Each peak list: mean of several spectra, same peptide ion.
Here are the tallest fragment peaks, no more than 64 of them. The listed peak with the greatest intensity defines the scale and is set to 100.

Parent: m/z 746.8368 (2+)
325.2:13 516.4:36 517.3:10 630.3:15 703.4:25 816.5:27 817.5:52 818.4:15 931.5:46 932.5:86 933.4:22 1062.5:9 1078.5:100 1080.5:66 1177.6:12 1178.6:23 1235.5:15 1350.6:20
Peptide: AANGVFDDAN[Deamidated]VQN[Deamidated]R
Match confidence: weak
Lower-ranked matches: AAN[Deamidated]GVFDDAN[Deamidated]VQNR - very weak; AAN[Deamidated]GVFDDANVQN[Deamidated]R - very weak
Protein's organism: Escherichia coli
Ions assigned (top candidate):
517.3,y4
703.4,y6
818.4,y7
933.4,y8
1062.5,y9-H2O
1080.5,y9
1350.6,y12

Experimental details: The sample under study is from Escherichia coli. Fragmentation type: HCD. Fragment tolerance: 0.5 m/z.